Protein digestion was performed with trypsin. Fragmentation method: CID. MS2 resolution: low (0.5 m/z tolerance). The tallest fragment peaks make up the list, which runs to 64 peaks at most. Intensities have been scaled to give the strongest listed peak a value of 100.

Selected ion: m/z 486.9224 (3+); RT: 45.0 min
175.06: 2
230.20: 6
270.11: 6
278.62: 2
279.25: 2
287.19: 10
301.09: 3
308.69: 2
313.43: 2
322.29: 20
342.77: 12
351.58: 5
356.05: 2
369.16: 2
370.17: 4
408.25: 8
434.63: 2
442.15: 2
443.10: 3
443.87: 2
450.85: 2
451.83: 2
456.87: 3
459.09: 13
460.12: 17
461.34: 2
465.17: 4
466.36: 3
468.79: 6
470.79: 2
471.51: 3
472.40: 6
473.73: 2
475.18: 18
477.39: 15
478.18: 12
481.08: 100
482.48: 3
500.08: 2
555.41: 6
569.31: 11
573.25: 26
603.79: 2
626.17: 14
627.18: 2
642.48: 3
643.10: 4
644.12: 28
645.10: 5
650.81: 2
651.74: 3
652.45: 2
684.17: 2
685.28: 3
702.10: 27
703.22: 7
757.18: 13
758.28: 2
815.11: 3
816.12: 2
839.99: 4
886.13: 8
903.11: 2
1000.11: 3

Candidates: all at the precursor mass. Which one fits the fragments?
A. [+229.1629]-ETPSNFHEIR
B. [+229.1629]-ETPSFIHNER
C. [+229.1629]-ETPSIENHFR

Answer: C

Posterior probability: 0.99
Peaks accounted for: 175.06 = y(1), 459.09 = y(3), 573.25 = y(4), 287.19 = y(4)++, 702.10 = y(5), 351.58 = y(5)++, 815.11 = y(6), 408.25 = y(6)++, 451.83 = y(7)++, 500.08 = y(8)++, 460.12 = b(2), 644.12 = b(4), 757.18 = b(5), 569.31 = b(8)++, 342.77 = y(5)-H2O++, 626.17 = b(4)-H2O, 322.29 = y(2) or b(4)++, 481.08 = p-H2O+++, 627.18 = b(4)-H2O iso1, 645.10 = b(4) iso1, 703.22 = y(5) iso1, 758.28 = b(5) iso1, 816.12 = y(6) iso1